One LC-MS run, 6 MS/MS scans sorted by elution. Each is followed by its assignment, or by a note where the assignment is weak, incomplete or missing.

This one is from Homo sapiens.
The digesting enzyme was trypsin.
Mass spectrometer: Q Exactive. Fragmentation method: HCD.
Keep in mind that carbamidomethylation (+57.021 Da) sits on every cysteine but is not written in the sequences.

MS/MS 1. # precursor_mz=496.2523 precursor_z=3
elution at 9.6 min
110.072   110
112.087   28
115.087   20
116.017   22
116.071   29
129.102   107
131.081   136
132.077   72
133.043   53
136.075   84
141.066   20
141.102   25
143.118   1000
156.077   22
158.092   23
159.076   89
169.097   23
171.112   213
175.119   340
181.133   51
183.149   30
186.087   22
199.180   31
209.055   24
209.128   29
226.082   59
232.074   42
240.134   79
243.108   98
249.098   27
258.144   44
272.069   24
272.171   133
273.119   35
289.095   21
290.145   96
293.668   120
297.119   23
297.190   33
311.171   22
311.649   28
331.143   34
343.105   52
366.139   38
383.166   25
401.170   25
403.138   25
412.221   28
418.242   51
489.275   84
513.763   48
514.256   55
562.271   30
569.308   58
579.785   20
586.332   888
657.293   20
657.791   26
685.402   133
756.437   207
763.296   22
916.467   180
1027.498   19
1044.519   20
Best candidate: GLSANQCAVPAKDR (confidence 99%)
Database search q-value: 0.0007 | Order not shown by the fragments: G1-L2
Annotated peaks:
- 112.09: imm. R-NH3
- 131.08: int SA-CO
- 133.04: imm. C(cam)
- 141.07: int SA-H2O
- 141.10: int PA-CO
- 143.12: a2
- 158.09: y1-NH3
- 159.08: int SA
- 169.10: int PA
- 171.11: b2
- 175.12: y1
- 186.09: int AN
- 232.07: int CA
- 240.13: b3-H2O
- 243.11: int NQ
- 258.14: b3
- 273.12: y2-NH3
- 289.10: int QC
- 290.15: y2
- 293.67: y5^2
- 297.19: int PAK
- 311.17: b4-H2O
- 331.14: int CAV
- 403.14: int NQC
- 412.22: int PAKD
- 418.24: y3
- 489.28: y4
- 513.76: y9-H2O^2
- 514.26: y9-NH3^2
- 569.31: y5-NH3
- 579.79: y10^2
- 586.33: y5
- 685.40: y6
- 756.44: y7
- 916.47: y8
- 1027.50: y9-NH3
- 1044.52: y9

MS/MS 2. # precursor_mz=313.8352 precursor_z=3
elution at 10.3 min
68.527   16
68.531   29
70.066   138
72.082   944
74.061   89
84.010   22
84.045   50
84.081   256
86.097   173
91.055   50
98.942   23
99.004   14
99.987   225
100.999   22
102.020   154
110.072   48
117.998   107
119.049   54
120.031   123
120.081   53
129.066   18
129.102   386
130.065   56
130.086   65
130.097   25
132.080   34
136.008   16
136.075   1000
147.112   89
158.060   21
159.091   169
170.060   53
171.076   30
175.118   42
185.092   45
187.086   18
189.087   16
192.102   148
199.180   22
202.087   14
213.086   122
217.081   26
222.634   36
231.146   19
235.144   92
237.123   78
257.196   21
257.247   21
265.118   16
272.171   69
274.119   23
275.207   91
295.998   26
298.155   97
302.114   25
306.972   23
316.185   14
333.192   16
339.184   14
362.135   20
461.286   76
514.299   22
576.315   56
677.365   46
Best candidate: VYTDWKK (confidence 80%)
Annotated peaks:
- 72.08: imm. V
- 74.06: y1^2
- 84.08: imm. K-NH3
- 129.10: y1-H2O
- 130.09: y1-NH3
- 136.08: imm. Y
- 147.11: y1
- 159.09: imm. W
- 189.09: int TD-CO
- 217.08: int TD
- 222.63: y3-NH3^2
- 231.15: y3^2
- 235.14: a2
- 237.12: int YT-CO
- 257.20: y2-H2O
- 265.12: int YT
- 274.12: int DW-CO
- 275.21: y2
- 302.11: int DW
- 339.18: y5^2
- 461.29: y3
- 576.32: y4
- 677.37: y5

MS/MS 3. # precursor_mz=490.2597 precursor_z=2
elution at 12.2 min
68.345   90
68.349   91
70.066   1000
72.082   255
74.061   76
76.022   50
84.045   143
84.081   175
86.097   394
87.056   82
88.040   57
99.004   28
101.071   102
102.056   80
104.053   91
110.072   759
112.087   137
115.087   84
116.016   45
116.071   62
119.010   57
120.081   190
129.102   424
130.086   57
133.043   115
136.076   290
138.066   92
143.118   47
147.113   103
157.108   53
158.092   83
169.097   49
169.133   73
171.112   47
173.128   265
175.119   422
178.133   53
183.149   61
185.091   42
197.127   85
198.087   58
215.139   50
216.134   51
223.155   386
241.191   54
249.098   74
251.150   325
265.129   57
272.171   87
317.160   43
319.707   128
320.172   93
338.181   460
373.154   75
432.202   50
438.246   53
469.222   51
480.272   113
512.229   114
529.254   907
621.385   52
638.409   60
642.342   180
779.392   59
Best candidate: TVHLPPCR (confidence 98%)
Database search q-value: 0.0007 | Order not shown by the fragments: T1-V2, P6-C7
Annotated peaks:
- 70.07: imm. P
- 72.08: imm. V
- 74.06: a1
- 86.10: imm. L/I
- 110.07: imm. H
- 112.09: imm. R-NH3
- 133.04: imm. C(cam)
- 157.11: y1-H2O
- 158.09: y1-NH3
- 173.13: a2
- 175.12: y1
- 223.16: int HL-CO
- 251.15: int HL
- 265.13: y4^2
- 320.17: b3-H2O
- 338.18: b3
- 432.20: y3
- 512.23: y4-NH3
- 529.25: y4
- 642.34: y5
- 779.39: y6

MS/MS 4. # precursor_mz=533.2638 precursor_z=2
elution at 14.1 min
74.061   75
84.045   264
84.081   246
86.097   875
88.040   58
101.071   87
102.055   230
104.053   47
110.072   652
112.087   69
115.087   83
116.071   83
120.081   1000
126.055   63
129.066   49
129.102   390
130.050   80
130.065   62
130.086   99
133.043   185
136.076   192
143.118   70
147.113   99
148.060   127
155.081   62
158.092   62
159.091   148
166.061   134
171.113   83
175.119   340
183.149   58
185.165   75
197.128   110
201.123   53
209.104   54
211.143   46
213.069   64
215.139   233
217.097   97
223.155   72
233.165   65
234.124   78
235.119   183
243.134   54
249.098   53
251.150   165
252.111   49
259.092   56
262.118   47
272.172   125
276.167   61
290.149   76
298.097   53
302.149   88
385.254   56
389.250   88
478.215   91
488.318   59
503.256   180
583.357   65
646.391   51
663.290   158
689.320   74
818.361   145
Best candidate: AAFICPGSSR (confidence 65%)
Annotated peaks:
- 86.10: imm. L/I
- 112.09: imm. R-NH3
- 115.09: a2
- 120.08: imm. F
- 133.04: imm. C(cam)
- 158.09: y1-NH3
- 175.12: y1
- 290.15: b3
- 503.26: y5
- 663.29: y6

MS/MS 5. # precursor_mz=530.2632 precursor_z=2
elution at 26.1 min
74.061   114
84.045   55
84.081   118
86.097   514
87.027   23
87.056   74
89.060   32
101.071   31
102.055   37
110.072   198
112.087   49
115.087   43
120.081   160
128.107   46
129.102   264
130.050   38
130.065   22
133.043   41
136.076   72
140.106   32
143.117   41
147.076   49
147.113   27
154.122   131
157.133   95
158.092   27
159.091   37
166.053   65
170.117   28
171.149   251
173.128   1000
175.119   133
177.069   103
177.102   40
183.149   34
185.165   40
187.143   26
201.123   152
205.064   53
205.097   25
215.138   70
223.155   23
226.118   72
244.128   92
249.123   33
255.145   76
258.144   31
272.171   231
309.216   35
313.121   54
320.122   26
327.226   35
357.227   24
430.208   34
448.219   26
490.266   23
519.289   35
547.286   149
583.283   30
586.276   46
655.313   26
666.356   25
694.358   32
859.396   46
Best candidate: SLGFDKVFM(ox) (confidence 40%)
Annotated peaks:
- 84.08: imm. K-NH3
- 86.10: imm. L/I
- 102.06: y1-CH4SO
- 120.08: imm. F
- 166.05: y1
- 173.13: a2
- 201.12: b2
- 249.12: y2-CH4SO
- 258.14: b3
- 313.12: y2
- 320.12: int GFD
- 430.21: y7^2
- 448.22: int GFDK
- 490.27: int FDKV
- 655.31: y5
- 859.40: y7

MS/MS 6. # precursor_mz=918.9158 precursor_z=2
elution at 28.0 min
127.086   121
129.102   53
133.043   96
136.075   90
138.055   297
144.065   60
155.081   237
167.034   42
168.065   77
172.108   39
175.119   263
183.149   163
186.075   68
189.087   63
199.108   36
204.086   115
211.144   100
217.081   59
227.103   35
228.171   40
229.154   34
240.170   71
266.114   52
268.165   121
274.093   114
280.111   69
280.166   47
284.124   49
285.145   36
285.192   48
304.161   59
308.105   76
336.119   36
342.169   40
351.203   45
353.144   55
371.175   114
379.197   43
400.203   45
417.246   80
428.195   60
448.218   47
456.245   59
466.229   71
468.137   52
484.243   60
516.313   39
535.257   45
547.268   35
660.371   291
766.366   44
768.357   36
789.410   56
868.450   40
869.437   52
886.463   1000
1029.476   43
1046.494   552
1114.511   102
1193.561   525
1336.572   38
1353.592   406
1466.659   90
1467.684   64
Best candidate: SEGPLCFCPEGSVLER (confidence 99%)
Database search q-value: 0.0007 | Order not shown by the fragments: S1-E2, G3-L5, G11-S12
Annotated peaks:
- 127.09: int GP-CO
- 133.04: imm. C(cam)
- 155.08: int GP
- 175.12: y1
- 183.15: int PL-CO
- 189.09: a2
- 199.11: int PE-CO
- 211.14: int PL
- 217.08: b2
- 227.10: int PE
- 266.11: int EGP-H2O
- 268.17: int GPL
- 280.11: int CF-CO
- 284.12: int EGP
- 304.16: y2
- 308.11: int CF
- 353.14: b4-H2O
- 371.18: int PLC
- 417.25: y3
- 428.20: int GPLC
- 456.25: a5
- 466.23: b5-H2O
- 468.14: int CFC
- 484.24: b5
- 516.31: y4
- 660.37: y6
- 789.41: y7
- 868.45: y8-H2O
- 869.44: y8-NH3
- 886.46: y8
- 1029.48: y9-NH3
- 1046.49: y9
- 1193.56: y10
- 1336.57: y11-NH3
- 1353.59: y11